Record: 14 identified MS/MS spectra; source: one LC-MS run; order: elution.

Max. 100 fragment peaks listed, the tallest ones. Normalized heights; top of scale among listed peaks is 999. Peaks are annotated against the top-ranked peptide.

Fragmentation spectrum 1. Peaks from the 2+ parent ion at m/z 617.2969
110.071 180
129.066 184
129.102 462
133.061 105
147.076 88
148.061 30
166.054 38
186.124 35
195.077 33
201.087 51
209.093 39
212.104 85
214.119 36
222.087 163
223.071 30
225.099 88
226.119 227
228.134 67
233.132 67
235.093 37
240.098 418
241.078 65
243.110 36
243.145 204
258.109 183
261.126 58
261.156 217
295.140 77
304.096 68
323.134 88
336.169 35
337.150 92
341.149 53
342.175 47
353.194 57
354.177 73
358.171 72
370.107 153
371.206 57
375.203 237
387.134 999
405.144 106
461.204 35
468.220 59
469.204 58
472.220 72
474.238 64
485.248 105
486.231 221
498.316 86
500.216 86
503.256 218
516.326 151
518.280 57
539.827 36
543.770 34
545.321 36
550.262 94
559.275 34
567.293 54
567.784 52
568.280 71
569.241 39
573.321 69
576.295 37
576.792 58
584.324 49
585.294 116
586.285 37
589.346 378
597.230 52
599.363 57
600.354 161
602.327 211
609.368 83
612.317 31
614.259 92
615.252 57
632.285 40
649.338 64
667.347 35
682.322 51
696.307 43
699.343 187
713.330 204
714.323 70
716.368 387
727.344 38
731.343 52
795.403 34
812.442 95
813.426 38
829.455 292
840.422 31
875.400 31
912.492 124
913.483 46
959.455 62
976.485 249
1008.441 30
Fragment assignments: 133.061 y1, 186.124 int NV-CO, 214.119 int NV, 228.134 int LN, 233.132 int M[Oxidation]L-CO, 240.098 b2-H2O, 241.078 b2-NH3, 243.110 int QN, 243.145 y2-H2O, 258.109 b2, 261.126 int M[Oxidation]L, 261.156 y2, 341.149 b3-CH4SO, 342.175 int NVQ, 358.171 y3-NH3, 371.206 int QNK, 375.203 y3, 387.134 b3-H2O, 405.144 b3, 474.238 int M[Oxidation]LNV, 485.248 y4-H2O, 486.231 y4-NH3, 500.216 b4-H2O, 503.256 y4, 585.294 y5-NH3, 602.327 y5, 614.259 b5-H2O, 615.252 b5-NH3, 667.347 b6-CH4SO, 699.343 y6-NH3, 713.330 b6-H2O, 714.323 b6-NH3, 716.368 y6, 731.343 b6, 795.403 b7-CH4SO, 829.455 y7, 912.492 y8-CH4SO, 959.455 y8-NH3, 976.485 y8
Candidates:
1. EQM[Oxidation]LNVQNKN [99%]
Modifications: oxidation on M3
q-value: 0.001
Observed mass: 1232.579 Da

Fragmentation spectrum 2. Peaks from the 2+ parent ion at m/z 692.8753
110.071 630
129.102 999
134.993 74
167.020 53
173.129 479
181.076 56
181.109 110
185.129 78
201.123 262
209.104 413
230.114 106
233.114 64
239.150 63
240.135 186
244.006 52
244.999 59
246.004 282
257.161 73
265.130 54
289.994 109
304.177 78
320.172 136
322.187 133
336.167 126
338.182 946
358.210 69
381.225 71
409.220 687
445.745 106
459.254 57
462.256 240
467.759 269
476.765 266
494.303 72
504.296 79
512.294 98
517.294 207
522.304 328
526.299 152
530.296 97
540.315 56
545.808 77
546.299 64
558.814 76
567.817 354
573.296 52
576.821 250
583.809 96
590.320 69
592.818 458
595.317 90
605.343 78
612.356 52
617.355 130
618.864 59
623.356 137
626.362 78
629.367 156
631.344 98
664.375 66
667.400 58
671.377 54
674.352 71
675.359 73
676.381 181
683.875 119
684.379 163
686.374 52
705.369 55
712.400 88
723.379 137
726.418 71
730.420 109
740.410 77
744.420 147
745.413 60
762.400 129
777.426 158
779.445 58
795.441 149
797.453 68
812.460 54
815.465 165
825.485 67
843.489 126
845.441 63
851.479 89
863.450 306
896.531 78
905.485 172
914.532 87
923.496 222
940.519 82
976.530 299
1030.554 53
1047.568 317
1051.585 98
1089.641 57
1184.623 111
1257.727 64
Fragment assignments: 110.071 immonium H, 173.129 a2, 181.109 int HA-CO, 185.129 int AI, 201.123 b2, 209.104 int HA, 230.114 int TQ, 233.114 y2, 257.161 int QK, 320.172 b3-H2O, 322.187 int HAI, 338.182 b3, 358.210 int TQK, 381.225 a4, 409.220 b4, 459.254 int TQKT, 462.256 y4, 504.296 b5-H2O, 517.294 b10-H2O++, 522.304 b5, 526.299 b10++, 567.817 b11-H2O++, 573.296 y5-NH3, 576.821 b11++, 583.809 y11-H2O++, 590.320 y5, 592.818 y11++, 605.343 b6-H2O, 617.355 b12-H2O++, 623.356 b6, 626.362 b12++, 676.381 b7-H2O, 683.875 precursor-H2O++, 684.379 precursor-H2O++ isotope, 762.400 y7, 777.426 b8-H2O, 795.441 b8, 845.441 y8-H2O, 863.450 y8, 905.485 b9-H2O, 923.496 b9, 976.530 y9, 1030.554 y10-NH3, 1047.568 y10, 1051.585 b10, 1184.623 y11
Candidates:
1. TVHAITATQKTVD [99%]
Modifications: none
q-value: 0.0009
Observed mass: 1383.736 Da

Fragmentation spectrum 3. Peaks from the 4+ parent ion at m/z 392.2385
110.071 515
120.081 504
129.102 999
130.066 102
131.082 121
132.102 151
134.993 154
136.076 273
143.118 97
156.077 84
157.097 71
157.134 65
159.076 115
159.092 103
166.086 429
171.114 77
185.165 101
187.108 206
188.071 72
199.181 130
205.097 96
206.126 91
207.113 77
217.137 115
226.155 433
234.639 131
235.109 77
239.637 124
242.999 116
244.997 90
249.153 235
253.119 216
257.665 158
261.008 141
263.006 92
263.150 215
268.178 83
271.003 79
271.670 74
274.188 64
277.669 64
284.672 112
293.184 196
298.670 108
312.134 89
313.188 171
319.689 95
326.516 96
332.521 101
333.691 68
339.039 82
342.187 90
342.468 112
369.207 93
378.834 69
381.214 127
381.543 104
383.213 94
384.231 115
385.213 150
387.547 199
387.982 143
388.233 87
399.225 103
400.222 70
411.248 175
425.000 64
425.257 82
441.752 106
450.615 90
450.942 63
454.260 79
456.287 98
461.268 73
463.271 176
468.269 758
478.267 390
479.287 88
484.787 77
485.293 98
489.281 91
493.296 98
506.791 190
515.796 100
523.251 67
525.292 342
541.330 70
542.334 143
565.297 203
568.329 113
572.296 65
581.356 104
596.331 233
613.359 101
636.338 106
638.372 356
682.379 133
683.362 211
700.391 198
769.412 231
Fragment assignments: 110.071 immonium H, 129.102 b2++, 206.126 y3++, 234.639 y4++, 274.188 y2, 277.669 b5-NH3++, 319.689 y6++, 369.207 b3-NH3, 385.213 y7++, 387.982 precursor-NH3++++, 388.233 precursor-NH3++++ isotope, 411.248 y3, 425.257 b4-H2O, 441.752 y8++, 468.269 y4, 484.787 b9-NH3++, 493.296 b9++, 541.330 b10-NH3++, 581.356 y5, 638.372 y6, 769.412 y7
Candidates:
1. KKEGKLIMGIGHRV [99%]
Modifications: none
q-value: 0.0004
Observed mass: 1564.925 Da
Another precursor seems to contribute: KRWAASPKSF (3+, m/z 393.22): 166.086 y1, 253.119 y2, 381.214 y3, 478.267 y4, 565.297 y5, 613.359 b5, 636.338 y6, 700.391 b6

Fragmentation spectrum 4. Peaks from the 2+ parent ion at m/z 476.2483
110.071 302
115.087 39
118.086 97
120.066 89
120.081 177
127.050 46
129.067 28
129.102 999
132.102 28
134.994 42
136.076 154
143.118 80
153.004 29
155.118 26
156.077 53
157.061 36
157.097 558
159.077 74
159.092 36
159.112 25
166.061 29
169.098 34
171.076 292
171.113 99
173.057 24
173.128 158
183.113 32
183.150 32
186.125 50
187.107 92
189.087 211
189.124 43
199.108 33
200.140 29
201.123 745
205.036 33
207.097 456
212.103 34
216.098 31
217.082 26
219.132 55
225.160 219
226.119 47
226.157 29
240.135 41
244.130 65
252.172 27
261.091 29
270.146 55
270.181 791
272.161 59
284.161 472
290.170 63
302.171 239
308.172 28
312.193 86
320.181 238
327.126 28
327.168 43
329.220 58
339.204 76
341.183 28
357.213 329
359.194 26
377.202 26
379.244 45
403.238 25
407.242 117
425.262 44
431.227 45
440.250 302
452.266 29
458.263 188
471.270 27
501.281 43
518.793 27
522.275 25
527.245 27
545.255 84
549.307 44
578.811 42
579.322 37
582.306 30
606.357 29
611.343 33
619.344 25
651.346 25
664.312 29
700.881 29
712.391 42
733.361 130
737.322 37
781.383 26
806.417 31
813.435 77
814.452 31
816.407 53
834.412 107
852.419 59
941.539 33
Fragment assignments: 110.071 immonium H, 118.086 y1, 143.118 a2, 171.113 b2, 201.123 y2-H2O, 212.103 int PGG, 219.132 y2, 252.172 b3-H2O, 270.181 b3, 308.172 int AVH, 379.244 a4, 407.242 b4, 527.245 y6-H2O, 545.255 y6, 733.361 b8, 781.383 y8, 806.417 a9, 834.412 b9, 852.419 y9
Candidates:
1. VAVHPGGDTV [99%]
Modifications: none
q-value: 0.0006
Observed mass: 950.482 Da

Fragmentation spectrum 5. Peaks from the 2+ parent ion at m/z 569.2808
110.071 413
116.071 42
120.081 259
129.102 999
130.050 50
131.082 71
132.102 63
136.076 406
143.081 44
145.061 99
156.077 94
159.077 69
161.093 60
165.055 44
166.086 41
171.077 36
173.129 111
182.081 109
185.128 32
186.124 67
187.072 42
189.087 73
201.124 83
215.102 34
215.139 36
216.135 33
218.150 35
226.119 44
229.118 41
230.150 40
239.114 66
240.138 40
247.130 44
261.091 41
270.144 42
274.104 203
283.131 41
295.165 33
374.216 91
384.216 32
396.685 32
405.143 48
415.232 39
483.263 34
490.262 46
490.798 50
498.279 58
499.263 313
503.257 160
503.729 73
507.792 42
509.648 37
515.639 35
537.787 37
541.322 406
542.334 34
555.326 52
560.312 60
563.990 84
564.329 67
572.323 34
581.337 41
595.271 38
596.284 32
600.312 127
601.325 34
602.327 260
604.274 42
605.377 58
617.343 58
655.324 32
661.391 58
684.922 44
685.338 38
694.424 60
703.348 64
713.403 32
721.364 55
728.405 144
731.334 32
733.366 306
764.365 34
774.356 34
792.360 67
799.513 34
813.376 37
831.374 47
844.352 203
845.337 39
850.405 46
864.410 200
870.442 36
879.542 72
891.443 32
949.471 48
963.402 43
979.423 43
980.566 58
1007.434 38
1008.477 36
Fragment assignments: 110.071 immonium H, 132.102 y1, 161.093 a2, 171.077 b2-H2O, 189.087 b2, 229.118 y2-H2O, 247.130 y2, 270.144 b3-H2O, 396.685 b7++, 483.263 y4, 503.729 b9++, 703.348 y6-H2O, 721.364 y6, 764.365 a7, 774.356 b7-H2O, 792.360 b7, 850.405 y7, 891.443 b8, 949.471 y8
Candidates:
1. STVEHTHVDI [90%]
Modifications: none
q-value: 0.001
Observed mass: 1136.547 Da
Another precursor seems to contribute: SGEMMVEQRA (2+, m/z 569.25): 145.061 b2, 274.104 b3, 374.216 y3, 405.143 b4, 503.257 y4, 602.327 y5, 733.366 y6, 864.410 y7

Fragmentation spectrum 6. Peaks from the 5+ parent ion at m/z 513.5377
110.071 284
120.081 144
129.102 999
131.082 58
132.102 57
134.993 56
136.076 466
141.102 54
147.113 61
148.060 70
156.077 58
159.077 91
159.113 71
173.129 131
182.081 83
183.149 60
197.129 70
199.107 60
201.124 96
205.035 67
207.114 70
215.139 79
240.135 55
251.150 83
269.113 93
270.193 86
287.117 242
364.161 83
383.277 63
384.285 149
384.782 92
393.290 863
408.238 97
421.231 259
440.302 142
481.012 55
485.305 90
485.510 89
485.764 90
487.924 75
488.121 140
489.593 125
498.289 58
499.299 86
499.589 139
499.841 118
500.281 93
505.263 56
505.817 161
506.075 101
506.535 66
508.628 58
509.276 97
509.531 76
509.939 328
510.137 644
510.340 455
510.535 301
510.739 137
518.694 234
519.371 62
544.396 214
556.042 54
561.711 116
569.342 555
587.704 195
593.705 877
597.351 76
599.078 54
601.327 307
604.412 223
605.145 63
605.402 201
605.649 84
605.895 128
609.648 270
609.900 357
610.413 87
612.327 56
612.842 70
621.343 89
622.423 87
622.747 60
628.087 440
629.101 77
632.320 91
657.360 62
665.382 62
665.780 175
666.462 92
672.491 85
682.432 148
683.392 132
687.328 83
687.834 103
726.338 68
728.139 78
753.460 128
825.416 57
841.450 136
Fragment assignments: 129.102 y1-H2O, 147.113 y1, 270.193 b2, 383.277 b3, 384.782 y6-NH3++, 393.290 y6++, 440.302 b4, 485.305 int KKDL, 509.939 precursor-H2O^5, 510.137 precursor-NH3^5, 510.340 precursor-NH3^5 isotope, 518.694 y12+++, 544.396 y4, 561.711 y13+++, 569.342 b5, 593.705 b15+++, 604.412 y14+++, 628.087 y15+++, 665.780 y16+++, 672.491 y5, 682.432 b6, 753.460 b7
Candidates:
1. RLIGELAKEIRKKKDLKIRKK [99%]
Modifications: none
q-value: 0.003
Observed mass: 2562.652 Da

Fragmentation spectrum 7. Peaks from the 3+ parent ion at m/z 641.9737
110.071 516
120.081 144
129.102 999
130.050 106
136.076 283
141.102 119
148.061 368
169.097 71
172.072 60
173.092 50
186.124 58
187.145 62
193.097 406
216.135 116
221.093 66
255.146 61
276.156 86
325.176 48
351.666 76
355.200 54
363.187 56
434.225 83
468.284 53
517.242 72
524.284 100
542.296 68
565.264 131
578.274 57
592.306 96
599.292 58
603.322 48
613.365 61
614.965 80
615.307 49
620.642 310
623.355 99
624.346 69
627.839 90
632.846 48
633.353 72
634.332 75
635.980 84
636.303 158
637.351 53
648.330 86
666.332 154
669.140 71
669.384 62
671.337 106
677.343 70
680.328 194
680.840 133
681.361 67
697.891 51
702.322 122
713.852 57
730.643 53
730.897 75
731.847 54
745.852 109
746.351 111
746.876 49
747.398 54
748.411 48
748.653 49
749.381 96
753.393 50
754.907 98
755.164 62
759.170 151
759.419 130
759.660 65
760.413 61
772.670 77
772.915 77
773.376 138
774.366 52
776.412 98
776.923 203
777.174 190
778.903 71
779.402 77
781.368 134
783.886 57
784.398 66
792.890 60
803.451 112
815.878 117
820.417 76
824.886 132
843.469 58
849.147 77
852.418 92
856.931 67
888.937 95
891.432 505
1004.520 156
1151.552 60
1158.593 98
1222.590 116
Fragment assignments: 110.071 immonium H, 130.050 y1-H2O, 136.076 immonium Y, 148.061 y1, 173.092 y3-H2O++, 193.097 a2, 216.135 int SK, 221.093 b2, 276.156 y2, 351.666 y6++, 363.187 y3, 434.225 y4, 517.242 y9++, 565.264 y5, 578.274 b5, 620.642 precursor-CH4SO+++, 635.980 precursor-H2O+++, 636.303 precursor-NH3+++, 677.343 b6, 680.328 b12++, 702.322 y6, 745.852 b13++, 746.351 b13++ isotope, 748.411 a7, 773.376 y7, 776.412 b7, 781.368 b14++, 815.878 b15-H2O++, 820.417 y15-CH4SO++, 824.886 b15++, 852.418 y15++, 888.937 b16++, 891.432 b8, 1004.520 b9, 1151.552 b10, 1158.593 b11-CH4SO, 1222.590 b11
Candidates:
1. GYSNRVVDLM[Oxidation]AHMASKE [99%]
Modifications: oxidation on M10
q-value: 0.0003
Observed mass: 1922.899 Da

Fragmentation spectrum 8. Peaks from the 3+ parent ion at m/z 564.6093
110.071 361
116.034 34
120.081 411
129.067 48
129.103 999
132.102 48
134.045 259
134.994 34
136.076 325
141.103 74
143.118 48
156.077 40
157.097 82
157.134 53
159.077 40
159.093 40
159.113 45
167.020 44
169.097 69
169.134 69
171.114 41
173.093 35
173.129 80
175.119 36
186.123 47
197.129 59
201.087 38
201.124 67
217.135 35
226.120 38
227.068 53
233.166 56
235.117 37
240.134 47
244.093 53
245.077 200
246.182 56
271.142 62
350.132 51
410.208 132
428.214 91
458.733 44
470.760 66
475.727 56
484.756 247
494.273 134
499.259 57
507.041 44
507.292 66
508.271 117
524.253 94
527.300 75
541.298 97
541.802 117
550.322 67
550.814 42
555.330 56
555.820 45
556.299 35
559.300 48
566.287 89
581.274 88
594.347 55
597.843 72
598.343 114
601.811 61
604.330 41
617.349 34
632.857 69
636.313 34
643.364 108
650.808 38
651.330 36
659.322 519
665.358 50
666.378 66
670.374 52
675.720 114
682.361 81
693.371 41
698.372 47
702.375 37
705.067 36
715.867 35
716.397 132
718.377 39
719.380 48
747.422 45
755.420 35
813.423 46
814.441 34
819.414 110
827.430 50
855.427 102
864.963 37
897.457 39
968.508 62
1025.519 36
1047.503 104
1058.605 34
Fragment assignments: 110.071 immonium H, 116.034 y1-H2O, 129.103 a2, 134.045 y1, 136.076 immonium Y, 157.097 b2, 235.117 int PH, 244.093 y2-H2O, 245.077 y2-NH3, 271.142 b3, 428.214 b8++, 484.756 b9++, 566.287 b10++, 601.811 b11++, 604.330 b6, 650.808 b12-NH3++, 659.322 b12++, 698.372 int PHVNHL, 715.867 b13++, 718.377 b7, 827.430 a8, 855.427 b8, 968.508 b9
Candidates:
1. GVNPHVNHLYADLQD [99%]
Modifications: none
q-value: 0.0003
Observed mass: 1690.806 Da

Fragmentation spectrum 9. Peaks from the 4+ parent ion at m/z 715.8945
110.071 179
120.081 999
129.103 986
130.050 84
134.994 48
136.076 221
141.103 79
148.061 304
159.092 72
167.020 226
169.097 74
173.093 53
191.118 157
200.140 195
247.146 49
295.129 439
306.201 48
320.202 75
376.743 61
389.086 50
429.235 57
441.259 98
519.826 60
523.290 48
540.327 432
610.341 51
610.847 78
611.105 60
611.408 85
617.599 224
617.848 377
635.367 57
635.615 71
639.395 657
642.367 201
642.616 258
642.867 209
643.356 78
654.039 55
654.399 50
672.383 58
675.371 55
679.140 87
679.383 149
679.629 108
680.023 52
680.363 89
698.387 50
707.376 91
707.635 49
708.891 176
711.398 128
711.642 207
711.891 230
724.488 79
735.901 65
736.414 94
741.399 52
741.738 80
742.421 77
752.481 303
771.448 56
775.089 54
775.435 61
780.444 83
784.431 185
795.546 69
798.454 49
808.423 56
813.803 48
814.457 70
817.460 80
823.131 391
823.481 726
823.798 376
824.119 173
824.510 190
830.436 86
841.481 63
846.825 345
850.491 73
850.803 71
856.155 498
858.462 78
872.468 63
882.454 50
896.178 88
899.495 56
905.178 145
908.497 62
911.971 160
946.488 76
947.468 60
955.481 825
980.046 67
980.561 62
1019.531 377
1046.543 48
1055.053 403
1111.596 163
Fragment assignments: 120.081 immonium F, 130.050 y1-H2O, 136.076 immonium Y, 148.061 y1, 200.140 int AK, 247.146 int VF, 295.129 y2, 320.202 b6++, 376.743 b7++, 441.259 b4, 519.826 b10++, 540.327 b5, 639.395 b6, 680.023 y16+++, 680.363 y16+++ isotope, 708.891 y11++, 711.398 precursor-H2O++++, 711.642 precursor-NH3++++, 711.891 precursor-NH3++++ isotope, 724.488 a7, 741.399 y18+++, 741.738 y18+++ isotope, 752.481 b7, 780.444 b20+++, 823.131 b21+++, 830.436 y13++, 856.155 b22+++, 905.178 b23+++, 911.971 y14++, 946.488 y15-H2O++, 955.481 y15++, 1019.531 y8, 1046.543 y17-NH3++, 1055.053 y17++, 1111.596 y18++
Candidates:
1. QRGVVVLAKSYNEQRIRQNVQVFE [99%]
Modifications: none
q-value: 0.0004
Observed mass: 2859.549 Da

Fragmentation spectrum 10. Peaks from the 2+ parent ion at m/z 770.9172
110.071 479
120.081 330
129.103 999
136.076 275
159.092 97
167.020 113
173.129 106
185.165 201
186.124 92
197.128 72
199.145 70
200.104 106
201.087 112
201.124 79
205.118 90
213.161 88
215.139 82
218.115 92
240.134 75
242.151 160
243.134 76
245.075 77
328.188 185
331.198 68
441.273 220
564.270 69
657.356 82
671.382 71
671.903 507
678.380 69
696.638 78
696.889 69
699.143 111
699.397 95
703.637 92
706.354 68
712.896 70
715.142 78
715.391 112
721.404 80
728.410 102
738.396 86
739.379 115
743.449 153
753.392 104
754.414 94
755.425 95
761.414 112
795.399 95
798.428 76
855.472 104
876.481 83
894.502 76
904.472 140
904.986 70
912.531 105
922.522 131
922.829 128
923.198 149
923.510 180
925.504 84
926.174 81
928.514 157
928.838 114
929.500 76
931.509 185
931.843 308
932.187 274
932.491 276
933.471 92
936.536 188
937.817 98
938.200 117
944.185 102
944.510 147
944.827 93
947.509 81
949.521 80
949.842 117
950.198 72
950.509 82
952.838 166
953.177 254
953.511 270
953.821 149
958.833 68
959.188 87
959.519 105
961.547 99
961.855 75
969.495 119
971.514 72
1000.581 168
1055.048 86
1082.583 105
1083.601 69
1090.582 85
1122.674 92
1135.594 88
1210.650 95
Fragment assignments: 110.071 immonium H, 136.076 immonium Y, 200.104 y2-H2O, 201.087 y2-NH3, 218.115 y2, 331.198 y3, 678.380 b6, 969.495 b8, 1082.583 b9, 1210.650 b10
Candidates:
1. KIHPMAYQLQLQA [90%]
Modifications: none
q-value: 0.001
Observed mass: 1539.820 Da

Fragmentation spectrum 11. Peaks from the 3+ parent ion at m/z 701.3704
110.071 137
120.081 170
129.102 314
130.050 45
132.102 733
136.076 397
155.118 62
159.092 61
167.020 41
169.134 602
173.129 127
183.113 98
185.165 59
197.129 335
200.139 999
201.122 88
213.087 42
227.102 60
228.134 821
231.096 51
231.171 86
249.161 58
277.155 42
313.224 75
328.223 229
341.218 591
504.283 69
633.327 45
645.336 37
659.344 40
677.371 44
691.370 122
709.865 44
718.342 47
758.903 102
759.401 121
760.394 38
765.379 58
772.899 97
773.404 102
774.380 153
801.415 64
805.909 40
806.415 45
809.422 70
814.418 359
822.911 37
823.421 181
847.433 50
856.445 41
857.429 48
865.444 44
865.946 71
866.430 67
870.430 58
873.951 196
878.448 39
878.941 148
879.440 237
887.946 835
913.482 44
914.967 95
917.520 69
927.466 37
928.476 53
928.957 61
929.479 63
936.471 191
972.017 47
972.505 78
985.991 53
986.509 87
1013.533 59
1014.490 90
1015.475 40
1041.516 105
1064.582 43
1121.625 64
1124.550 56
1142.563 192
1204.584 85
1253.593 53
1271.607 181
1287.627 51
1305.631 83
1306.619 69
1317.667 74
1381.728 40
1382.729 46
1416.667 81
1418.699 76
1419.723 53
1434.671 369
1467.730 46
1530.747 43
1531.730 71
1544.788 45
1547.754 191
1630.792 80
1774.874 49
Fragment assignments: 120.081 immonium F, 132.102 y1, 136.076 immonium Y, 169.134 int PV-CO, 197.129 int PV, 200.139 a2, 213.087 int TE-H2O, 227.102 int EP, 228.134 b2, 231.096 int TE, 231.171 y2, 249.161 int LY-CO, 277.155 int LY, 313.224 a3, 328.223 y3, 341.218 b3, 504.283 b4, 633.327 b5, 691.370 b11++, 772.899 b12++, 773.404 b12++ isotope, 814.418 b13-H2O++, 823.421 b13++, 866.430 y7-H2O, 878.941 b14-H2O++, 879.440 b14-NH3++, 887.946 b14++, 917.520 b7, 927.466 b15-H2O++, 929.479 y15-NH3++, 936.471 b15++, 1064.582 b8, 1381.728 b11, 1382.729 b11 isotope, 1544.788 b12, 1774.874 b14
Candidates:
1. NLLYEKRFGPYYTEPVI [99%]
Modifications: none
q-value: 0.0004
Observed mass: 2101.089 Da

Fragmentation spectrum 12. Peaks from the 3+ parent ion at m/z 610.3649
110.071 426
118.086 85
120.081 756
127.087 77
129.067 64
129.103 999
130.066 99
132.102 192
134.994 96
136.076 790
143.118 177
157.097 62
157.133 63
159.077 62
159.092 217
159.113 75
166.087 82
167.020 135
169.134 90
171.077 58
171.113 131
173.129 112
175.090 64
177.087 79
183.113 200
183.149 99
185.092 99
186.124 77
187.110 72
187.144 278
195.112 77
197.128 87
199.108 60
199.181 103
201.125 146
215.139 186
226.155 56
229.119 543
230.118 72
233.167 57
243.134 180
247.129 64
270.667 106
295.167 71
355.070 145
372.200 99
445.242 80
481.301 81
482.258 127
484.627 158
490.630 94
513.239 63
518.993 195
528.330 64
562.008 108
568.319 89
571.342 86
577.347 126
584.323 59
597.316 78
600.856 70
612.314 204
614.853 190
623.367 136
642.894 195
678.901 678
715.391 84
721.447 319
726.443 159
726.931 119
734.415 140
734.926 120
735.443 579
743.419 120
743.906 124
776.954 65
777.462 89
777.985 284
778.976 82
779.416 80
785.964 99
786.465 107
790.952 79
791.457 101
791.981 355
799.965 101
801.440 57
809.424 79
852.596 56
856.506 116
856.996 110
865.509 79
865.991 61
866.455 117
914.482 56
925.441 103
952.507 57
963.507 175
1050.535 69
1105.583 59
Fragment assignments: 118.086 y1, 120.081 immonium F, 229.119 y2-H2O, 247.129 y2, 372.200 b3, 568.319 b5, 614.853 b10++, 678.901 b11++, 715.391 b6, 726.443 b12-H2O++, 726.931 b12-NH3++, 735.443 b12++, 777.462 y13-H2O++, 786.465 y13++, 791.981 b13++, 856.506 b14++
Candidates:
1. TRNPVFPRFIKIIEV [99%]
Modifications: none
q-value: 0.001
Observed mass: 1828.073 Da

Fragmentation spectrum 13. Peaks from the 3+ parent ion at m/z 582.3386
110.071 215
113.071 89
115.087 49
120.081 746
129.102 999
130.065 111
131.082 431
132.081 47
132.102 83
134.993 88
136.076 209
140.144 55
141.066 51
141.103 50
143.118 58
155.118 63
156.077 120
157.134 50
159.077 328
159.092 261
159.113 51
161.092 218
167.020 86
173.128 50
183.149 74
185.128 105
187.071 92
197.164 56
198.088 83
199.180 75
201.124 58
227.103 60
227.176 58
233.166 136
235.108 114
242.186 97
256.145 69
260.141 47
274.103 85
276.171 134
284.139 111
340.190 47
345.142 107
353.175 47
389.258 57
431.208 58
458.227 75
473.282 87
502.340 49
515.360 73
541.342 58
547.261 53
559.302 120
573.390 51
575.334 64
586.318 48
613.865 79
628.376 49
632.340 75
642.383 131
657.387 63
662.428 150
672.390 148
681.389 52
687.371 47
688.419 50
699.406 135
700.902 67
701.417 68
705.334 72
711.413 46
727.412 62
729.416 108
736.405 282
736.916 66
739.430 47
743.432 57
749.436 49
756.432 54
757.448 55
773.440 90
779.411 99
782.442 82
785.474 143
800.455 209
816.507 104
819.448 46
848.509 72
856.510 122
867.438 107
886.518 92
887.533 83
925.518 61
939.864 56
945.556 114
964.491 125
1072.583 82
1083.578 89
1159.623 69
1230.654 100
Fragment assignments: 120.081 immonium F, 131.082 a2, 141.066 b2-H2O, 159.077 b2, 159.092 immonium W, 161.092 y2, 198.088 b3-H2O, 274.103 int SGE, 345.142 b4, 389.258 int FKI, 431.208 int PWF, 458.227 b5, 473.282 y8++, 502.340 int FKII, 515.360 y5, 559.302 int PWFK, 575.334 int WFKI, 586.318 b6, 662.428 y6, 672.390 int PWFKI, 681.389 b7-H2O, 699.406 b7, 727.412 b13-H2O++, 782.442 b8-H2O, 785.474 int PWFKII, 800.455 b8, 848.509 y7, 945.556 y8, 1083.578 b10, 1230.654 b11
Candidates:
1. ASGEIKITPWFKIIAA [99%]
Modifications: none
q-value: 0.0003
Observed mass: 1743.994 Da

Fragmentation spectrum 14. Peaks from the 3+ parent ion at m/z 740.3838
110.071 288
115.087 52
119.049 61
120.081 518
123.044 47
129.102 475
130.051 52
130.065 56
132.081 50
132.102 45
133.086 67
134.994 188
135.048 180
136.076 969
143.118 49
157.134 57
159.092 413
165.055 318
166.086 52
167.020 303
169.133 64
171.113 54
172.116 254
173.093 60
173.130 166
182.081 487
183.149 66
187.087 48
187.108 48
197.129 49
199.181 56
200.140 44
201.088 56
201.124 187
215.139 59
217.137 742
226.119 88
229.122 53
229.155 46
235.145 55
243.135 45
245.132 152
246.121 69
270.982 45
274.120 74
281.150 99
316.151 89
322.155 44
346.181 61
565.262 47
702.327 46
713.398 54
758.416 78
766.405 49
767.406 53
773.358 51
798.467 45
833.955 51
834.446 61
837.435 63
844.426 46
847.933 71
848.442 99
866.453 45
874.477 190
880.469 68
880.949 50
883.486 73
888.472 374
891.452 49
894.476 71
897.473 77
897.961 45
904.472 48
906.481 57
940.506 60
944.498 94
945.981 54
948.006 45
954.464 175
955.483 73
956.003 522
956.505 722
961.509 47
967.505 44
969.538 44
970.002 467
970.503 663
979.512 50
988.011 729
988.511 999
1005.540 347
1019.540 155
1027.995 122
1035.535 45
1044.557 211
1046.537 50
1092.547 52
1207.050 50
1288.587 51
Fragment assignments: 120.081 immonium F, 136.076 immonium Y, 182.081 y1, 217.137 a2, 245.132 b2, 281.150 y2, 758.416 b12++, 837.435 y12++, 888.472 b14++, 944.498 y14++, 970.002 b15++, 970.503 b15++ isotope, 988.011 y15++, 988.511 y15++ isotope, 1019.540 b16++, 1044.557 y16++
Candidates:
1. MLSTILYSRRFFPYYVY [99%]
Modifications: none
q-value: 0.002
Observed mass: 2218.130 Da

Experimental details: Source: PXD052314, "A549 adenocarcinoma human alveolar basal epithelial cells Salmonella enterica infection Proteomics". Organisms in this study: Escherichia coli and Homo sapiens. A549 cells infected with Salmonella enterica; MAPP proteasome-peptide isolation, proteasome pull-down and whole-cell extract; trypsin digestion for shotgun; label-free LC-MS/MS on Orbitrap Exploris 480. The sample: strain: A549; material: cells. Prep note: protease digestion skipped. Spectra from Orbitrap Exploris 480, fragmentation method HCD.